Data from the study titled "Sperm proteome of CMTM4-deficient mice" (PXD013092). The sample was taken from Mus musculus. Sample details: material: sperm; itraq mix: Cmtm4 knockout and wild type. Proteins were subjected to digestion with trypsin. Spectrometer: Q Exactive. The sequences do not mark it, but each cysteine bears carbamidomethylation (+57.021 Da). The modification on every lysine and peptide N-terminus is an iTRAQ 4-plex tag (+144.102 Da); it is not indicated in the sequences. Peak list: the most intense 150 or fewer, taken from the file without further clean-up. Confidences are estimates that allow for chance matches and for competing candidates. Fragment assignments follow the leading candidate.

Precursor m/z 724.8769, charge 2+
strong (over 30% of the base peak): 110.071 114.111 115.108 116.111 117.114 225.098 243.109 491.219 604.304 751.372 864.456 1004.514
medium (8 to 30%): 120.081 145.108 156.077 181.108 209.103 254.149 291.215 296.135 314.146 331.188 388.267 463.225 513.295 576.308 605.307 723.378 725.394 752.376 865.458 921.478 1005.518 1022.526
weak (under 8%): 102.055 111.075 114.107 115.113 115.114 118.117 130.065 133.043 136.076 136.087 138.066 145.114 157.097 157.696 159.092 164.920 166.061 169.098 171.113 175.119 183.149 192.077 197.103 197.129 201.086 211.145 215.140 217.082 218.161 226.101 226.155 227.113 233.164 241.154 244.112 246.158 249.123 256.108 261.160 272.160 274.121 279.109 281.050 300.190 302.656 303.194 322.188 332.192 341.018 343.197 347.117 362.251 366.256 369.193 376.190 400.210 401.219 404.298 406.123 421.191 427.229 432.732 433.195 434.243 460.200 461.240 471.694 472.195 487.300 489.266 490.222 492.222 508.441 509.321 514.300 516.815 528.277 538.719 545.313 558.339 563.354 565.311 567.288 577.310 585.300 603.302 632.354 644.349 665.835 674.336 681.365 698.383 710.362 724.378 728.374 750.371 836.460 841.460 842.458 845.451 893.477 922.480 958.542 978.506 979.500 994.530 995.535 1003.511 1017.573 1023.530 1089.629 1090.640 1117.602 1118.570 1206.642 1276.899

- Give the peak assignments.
  110.071 imm. H, 751.372 b4, 604.304 b3, 243.109 y2, 117.114 reporter ion, 491.219 b2, 225.098 y2-H2O, 114.111 reporter ion, 115.108 reporter ion, 116.111 reporter ion, 1004.514 b7-H2O, 864.456 b5, 209.103 internal AH, 921.478 b6, 331.188 b1, 723.378 a4, 752.376 b4 isotope, 145.108 intact tag, 605.307 b3 isotope, 120.081 imm. F, 1005.518 b7-H2O isotope, 576.308 a3, 314.146 y3, 1022.526 b7, 296.135 y3-H2O, 865.458 b5 isotope, 181.108 internal AH-CO, 463.225 a2, 254.149 internal LGT-H2O, 724.378 a4 isotope, 492.222 b2 isotope, 922.480 b6 isotope, 421.191 internal CLF, 585.300 y6, 1117.602 b8-H2O, 261.160 internal LF, 1023.530 b7 isotope, 427.229 y4, 994.530 a7, 111.075 imm. H isotope, 159.092 imm. W, 274.121 internal CL, 698.383 y7, 303.194 a1, 1118.570 y10, 322.188 internal LAH, 1206.642 b9, 567.288 y6-H2O, 272.160 internal LGT, 836.460 a5, 114.107 reporter ion, 577.310 a3 isotope, 244.112 y2 isotope, 845.451 y8, 528.277 y5, 226.101 y2-H2O isotope, 233.164 internal LF-CO, 171.113 internal LG, 893.477 a6, 197.129 internal TL-H2O, 115.113 reporter ion, 958.542 y9, 995.535 a7 isotope, 215.140 internal TL, 115.114 reporter ion, 343.197 internal GTLA, 332.192 b1 isotope, 133.043 imm. C(cam), 118.117 reporter ion isotope

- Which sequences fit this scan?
  #1 WCLFLGTLAHS (confidence 0.99)

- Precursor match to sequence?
  From the calculated m/z, 724.8775, an error of -0.8 ppm follows.

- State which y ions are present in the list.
  y2, y3, y4, y5, y6, y7, y8, y9 and y10.

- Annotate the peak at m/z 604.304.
  m/z 604.304, ion b3, the first 3 residues (WCL), charge 1+.